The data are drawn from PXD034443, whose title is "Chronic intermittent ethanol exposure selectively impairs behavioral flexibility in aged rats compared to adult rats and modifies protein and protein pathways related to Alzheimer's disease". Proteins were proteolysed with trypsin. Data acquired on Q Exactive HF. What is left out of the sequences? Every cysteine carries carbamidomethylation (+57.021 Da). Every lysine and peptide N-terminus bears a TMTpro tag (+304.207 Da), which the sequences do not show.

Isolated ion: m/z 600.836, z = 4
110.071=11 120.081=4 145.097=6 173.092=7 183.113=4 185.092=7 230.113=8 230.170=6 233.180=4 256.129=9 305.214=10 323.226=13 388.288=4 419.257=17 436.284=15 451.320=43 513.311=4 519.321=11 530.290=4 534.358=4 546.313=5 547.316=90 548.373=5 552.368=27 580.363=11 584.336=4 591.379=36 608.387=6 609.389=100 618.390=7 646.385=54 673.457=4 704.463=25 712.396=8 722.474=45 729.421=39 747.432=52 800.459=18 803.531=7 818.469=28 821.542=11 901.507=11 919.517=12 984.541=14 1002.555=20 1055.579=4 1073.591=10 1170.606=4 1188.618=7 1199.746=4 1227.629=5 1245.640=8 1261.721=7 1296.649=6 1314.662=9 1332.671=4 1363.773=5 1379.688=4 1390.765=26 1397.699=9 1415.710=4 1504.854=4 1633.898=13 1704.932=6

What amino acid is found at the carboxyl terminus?
Lysine [K].

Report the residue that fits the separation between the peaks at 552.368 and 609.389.
They sit 57.021 apart, and that matches glycine (G) (residue mass 57.021).

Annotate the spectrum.
145.097 -> internal TA-CO, 173.092 -> internal TA, 230.113 -> internal TQ, 305.214 -> whole tag, 419.257 -> b1, 451.320 -> y1, 519.321 -> a2, 530.290 -> b2-NH3, 534.358 -> y2-H2O, 547.316 -> b2, 552.368 -> y2, 591.379 -> y3-H2O, 609.389 -> y3, 618.390 -> a3, 646.385 -> b3, 704.463 -> y4-H2O, 722.474 -> y4, 729.421 -> b4-H2O, 747.432 -> b4, 800.459 -> b5-H2O, 803.531 -> y5-H2O, 818.469 -> b5, 821.542 -> y5, 901.507 -> b6-H2O, 919.517 -> b6, 1002.555 -> b7-H2O, 1073.591 -> b8-H2O, 1188.618 -> b9-H2O, 1245.640 -> b10-H2O, 1332.671 -> b11-H2O

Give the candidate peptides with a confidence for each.
1) NQVTATTADGSTQVIGTK (99%)